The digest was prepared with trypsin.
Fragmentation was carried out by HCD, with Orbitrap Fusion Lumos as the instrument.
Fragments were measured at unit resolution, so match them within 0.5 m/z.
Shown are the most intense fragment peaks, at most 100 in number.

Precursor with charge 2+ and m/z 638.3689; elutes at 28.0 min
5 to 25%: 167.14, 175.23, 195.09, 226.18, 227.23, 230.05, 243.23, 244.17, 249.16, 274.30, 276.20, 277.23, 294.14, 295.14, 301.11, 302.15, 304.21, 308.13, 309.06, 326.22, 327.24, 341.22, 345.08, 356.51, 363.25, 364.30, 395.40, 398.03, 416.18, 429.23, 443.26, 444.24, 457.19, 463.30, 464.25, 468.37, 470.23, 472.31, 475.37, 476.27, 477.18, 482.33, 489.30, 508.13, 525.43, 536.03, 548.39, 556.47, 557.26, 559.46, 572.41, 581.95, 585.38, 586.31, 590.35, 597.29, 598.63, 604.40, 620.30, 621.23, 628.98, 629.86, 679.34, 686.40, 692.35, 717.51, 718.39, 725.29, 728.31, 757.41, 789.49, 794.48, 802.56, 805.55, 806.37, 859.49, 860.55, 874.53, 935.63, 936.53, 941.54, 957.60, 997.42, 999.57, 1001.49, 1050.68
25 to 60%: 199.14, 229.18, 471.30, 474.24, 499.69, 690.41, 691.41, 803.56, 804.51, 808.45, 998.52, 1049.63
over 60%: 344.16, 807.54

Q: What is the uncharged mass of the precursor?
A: Taking the proton mass 1.00728 off the m/z and then multiplying by 2 gives 1274.723 Da.

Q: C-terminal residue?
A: Lysine, written K.

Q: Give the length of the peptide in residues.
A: Peptide length = 11 residues.

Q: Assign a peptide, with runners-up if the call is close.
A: ILNKPLDYTAK, 0.98

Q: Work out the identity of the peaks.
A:
y7: 807.54
y9: 1049.63
a2: 199.14
y7 isotope: 808.45
y10++: 581.95
y4: 482.33
y9 isotope: 1050.68
y5: 597.29
y9++: 525.43
b3: 341.22
y8++: 468.37
b5-H2O: 548.39
y8: 935.63
b7: 794.48
b6: 679.34
b8: 957.60

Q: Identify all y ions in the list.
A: y4, y5, y7, y8, y9 and y10.